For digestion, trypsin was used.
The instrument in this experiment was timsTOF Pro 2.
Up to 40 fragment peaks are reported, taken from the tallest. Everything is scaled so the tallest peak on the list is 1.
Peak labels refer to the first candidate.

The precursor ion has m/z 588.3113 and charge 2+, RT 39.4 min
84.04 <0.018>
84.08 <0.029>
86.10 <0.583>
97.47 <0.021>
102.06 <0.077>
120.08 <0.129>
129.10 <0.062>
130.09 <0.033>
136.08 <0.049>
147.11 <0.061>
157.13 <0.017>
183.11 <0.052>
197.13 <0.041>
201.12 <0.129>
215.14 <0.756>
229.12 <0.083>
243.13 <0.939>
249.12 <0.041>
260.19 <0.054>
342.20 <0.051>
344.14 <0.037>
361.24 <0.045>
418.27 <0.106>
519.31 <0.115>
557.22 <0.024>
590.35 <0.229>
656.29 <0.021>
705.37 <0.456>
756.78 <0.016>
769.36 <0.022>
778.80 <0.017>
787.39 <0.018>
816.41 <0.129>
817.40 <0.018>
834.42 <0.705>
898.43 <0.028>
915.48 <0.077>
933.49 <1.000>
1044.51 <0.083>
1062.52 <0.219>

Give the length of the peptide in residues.
11 residues in total.

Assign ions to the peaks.
147.11,y1 +K
260.19,y2 +L
361.24,y3 +T
418.27,y4 +G
519.31,y5 +T
590.35,y6 +A
705.37,y7 +D
834.42,y8 +E
933.49,y9 +V
1062.52,y10 +E
243.13,b2 +LE
342.20,b3 +V
129.10,y1-18
130.09,y1-17
816.41,y8-18
817.40,y8-17
915.48,y9-18
1044.51,y10-18
215.14,a2
201.12,int EV-28
229.12,int EV
344.14,int VED
84.04,Imm-E-18
84.08,Imm-K-17
86.10,Imm-L/I
102.06,Imm-E

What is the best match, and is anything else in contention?
LEVEDATGTLK - very high, 99%

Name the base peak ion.
Assignment for m/z 933.49: y9, i.e. the last 9 residues (VEDATGTLK), charge 1+.